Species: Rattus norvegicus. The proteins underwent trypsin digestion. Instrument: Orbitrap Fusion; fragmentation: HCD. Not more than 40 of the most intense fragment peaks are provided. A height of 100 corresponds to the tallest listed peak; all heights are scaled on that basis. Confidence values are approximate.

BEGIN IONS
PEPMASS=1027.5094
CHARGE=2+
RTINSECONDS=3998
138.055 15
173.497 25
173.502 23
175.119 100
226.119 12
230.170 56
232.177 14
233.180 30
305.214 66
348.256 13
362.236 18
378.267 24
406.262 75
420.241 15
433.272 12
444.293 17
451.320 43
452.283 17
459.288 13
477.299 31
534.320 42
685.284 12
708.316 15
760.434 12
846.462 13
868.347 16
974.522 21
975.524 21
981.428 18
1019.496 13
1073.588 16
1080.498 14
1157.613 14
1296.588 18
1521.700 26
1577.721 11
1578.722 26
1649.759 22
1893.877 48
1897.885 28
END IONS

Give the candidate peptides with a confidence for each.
{"(+304.21)-TAGPQSQVLC(+57.02)GVMMDR": "99%"}

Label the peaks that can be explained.
175.119 (y_1) | 226.119 (AGP internal) | 305.214 (intact tag) | 378.267 (a_1) | 406.262 (b_1) | 459.288 (b_2-H2O) | 477.299 (b_2) | 534.320 (b_3) | 708.316 (y_6) | 846.462 (b_6) | 868.347 (y_7) | 974.522 (b_7) | 975.524 (b_7 M+1) | 981.428 (y_8) | 1073.588 (b_8) | 1080.498 (y_9) | 1577.721 (y_14)

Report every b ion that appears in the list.
b1, b2, b3, b6, b7 and b8.